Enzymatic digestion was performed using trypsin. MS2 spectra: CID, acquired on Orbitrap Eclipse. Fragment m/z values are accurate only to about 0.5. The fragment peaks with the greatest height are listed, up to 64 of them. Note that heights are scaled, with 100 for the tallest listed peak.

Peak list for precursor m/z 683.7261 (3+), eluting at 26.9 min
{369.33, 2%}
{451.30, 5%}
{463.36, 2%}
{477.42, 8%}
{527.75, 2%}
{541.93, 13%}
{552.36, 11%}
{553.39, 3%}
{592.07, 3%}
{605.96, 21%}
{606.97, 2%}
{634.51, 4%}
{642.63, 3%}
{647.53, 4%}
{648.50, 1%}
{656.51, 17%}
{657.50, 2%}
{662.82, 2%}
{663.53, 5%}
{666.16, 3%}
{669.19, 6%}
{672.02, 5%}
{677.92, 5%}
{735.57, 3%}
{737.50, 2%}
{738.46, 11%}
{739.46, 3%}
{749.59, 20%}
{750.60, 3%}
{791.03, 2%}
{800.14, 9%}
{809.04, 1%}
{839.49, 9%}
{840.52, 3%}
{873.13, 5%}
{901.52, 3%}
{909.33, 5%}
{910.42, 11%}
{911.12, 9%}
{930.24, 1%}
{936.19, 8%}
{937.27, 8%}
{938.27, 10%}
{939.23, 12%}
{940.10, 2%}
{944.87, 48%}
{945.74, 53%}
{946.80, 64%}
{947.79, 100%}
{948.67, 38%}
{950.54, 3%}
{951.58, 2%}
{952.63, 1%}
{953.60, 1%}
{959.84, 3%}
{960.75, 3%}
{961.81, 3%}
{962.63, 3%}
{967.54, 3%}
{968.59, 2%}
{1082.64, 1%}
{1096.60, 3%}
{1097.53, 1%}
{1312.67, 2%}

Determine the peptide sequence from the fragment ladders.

The neutral mass of the precursor (m/z 683.7261, 3+) is 2048.156 Da.

From a start of water plus a proton (19.018), the y ions read from the C-terminal end:
y1 451.30: +432.28 = K(+304.21)
y2 552.36: +101.06 = T
y 738.46: +186.10 = a gap that could be W, or A + D, or E + G, or S + V
y 839.49: +101.03 = T
y 967.54: +128.05 = Q
y 1096.60: +129.06 = E
y 1312.67: +216.07 = a gap that could be D + T, or E + S
Intact peptide (MH+) less the final y ion: 736.49 = K(+304.21) with the terminal +304.21

b ladder from the N-terminus, baseline proton = 1.007:
b 953.60: +952.59 = an unread stretch
b 1082.64: +129.04 = E

Together the steps give (+304.21)-K(+304.21)<216.07>EQT<186.10>TK(+304.21), with each open stretch written as its mass.

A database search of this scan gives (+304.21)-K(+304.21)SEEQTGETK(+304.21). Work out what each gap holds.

The gap of 216.07 is SE, calculated 216.075.
The gap of 186.10 is GE, calculated 186.064.
Peptide mass: 2048.157 Da (calculated).

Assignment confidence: 0.99
Peak labels: 369.33 is b1(2+) | 451.30 is y1 | 477.42 is b3(2+) | 541.93 is b4(2+) | 552.36 is y2 | 553.39 is y2 M+1 | 605.96 is b5(2+) | 656.51 is b6(2+) | 663.53 is y3-H2O | 677.92 is parent-H2O(3+) | 738.46 is y4 | 739.46 is y4 M+1 | 749.59 is b8(2+) | 791.03 is b9-H2O(2+) | 800.14 is b9(2+) | 839.49 is y5 | 840.52 is y5 M+1 | 950.54 is y6-NH3 | 951.58 is y6-NH3 M+1 | 953.60 is b3 | 967.54 is y6 | 968.59 is y6 M+1 | 1082.64 is b4 | 1096.60 is y7 | 1097.53 is y7 M+1 | 1312.67 is y9